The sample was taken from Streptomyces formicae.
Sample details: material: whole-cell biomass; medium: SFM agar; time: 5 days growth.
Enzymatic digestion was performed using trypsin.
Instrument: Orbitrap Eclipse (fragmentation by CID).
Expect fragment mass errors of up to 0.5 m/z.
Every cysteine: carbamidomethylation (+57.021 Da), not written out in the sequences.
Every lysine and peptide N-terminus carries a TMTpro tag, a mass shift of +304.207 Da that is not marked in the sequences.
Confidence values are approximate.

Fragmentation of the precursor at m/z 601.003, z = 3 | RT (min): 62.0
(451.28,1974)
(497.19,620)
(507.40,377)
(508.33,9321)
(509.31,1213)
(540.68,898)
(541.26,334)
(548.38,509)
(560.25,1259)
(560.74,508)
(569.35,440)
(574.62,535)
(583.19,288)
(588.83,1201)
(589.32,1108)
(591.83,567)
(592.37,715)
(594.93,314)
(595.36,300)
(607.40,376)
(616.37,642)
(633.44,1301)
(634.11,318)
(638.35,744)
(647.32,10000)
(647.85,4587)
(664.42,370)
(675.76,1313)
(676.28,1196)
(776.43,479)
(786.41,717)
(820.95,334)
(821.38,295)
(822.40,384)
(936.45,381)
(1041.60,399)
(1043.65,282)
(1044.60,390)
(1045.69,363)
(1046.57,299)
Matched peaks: y1 +K (451.28), y2 +G (508.33), y3 +V (607.40), y4 +G (664.42), b3 +IVV (616.37), b4 +C (776.43), b5 +C (936.45), b6++ +G (497.19), b7++ +S (540.68), b8++ +G (569.35), b10++ +GV (647.32), b11++ +G (675.76), b8-H2O++ (560.25), b9-H2O++ (588.83), y2 iso1 (509.31)
Proposed sequence: IVVCCGSGGVGK (99%)
Calculated monoisotopic mass: 1799.9883 Da
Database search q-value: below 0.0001
Protein match: Arsenical pump-driving ATPase (KY5_4332c, A0A291QC27)
Residues whose order the peaks leave open: I1-V3